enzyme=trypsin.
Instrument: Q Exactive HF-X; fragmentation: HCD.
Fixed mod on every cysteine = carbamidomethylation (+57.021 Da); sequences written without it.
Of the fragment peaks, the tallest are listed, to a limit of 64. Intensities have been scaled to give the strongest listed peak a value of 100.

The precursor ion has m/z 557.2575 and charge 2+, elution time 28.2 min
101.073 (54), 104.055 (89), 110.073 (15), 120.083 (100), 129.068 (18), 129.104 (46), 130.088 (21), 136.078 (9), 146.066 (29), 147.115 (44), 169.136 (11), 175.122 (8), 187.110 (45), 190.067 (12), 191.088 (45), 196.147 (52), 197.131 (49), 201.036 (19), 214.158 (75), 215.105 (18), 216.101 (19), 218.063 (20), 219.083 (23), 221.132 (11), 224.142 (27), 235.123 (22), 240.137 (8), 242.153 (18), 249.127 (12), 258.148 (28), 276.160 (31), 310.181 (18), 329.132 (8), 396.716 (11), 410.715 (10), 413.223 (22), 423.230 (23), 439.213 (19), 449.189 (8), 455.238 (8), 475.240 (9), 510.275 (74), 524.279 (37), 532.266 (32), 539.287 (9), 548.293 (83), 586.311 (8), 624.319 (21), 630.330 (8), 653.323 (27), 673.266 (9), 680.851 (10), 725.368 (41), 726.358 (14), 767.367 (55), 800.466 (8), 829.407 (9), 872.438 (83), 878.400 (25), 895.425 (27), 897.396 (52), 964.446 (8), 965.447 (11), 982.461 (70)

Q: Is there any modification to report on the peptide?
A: None.

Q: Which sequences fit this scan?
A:
1. MSQNETFEK 0.99

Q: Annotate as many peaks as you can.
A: 120.08 -> imm F; 104.06 -> imm M; 982.46 -> y8; 767.37 -> y6; 101.07 -> imm Q; 129.10 -> y1-H2O; 191.09 -> a2; 147.12 -> y1; 524.28 -> y4; 276.16 -> y2; 258.15 -> y2-H2O; 895.43 -> y7; 653.32 -> y5; 878.40 -> y7-NH3; 423.23 -> y3; 219.08 -> b2; 130.09 -> y1-NH3; 439.21 -> y7-H2O^2; 673.27 -> b6-H2O; 329.13 -> b3-H2O; 964.45 -> y8-H2O

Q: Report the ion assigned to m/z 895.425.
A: m/z 895.425 is due to y7, that is, the last 7 residues (QNETFEK), charge 1+.

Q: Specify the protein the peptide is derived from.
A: Acyl carrier protein (acpP, A0A2R8A193, Carnobacterium divergens), residues 1 to 9.